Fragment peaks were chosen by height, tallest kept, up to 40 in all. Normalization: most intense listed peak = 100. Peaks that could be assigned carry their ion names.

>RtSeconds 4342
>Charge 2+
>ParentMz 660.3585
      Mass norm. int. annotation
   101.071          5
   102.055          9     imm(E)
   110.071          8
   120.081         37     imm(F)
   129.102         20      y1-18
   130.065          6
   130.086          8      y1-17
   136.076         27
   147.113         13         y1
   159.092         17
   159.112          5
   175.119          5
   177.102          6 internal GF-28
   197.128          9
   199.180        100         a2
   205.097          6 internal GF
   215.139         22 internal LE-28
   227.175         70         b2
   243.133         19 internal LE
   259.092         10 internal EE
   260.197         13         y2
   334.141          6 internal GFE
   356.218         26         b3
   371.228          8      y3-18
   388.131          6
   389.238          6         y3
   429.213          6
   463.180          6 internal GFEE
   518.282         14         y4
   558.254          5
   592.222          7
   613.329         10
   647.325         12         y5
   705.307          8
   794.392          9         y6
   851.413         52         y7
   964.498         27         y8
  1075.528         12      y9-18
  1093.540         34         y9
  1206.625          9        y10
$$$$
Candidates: {"ILEIGFEEELK": "99%"}
PTMs: none; Calculated monoisotopic mass: 1318.7020 Da; Matched intensity: 82%; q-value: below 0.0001; Protein: Probable ATP-dependent RNA helicase pitchoune (pit, Q9VD51); Location: 346-356; Species: Drosophila melanogaster

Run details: The sample derives from Drosophila melanogaster. Digestion: trypsin. These are HCD spectra acquired on Q Exactive.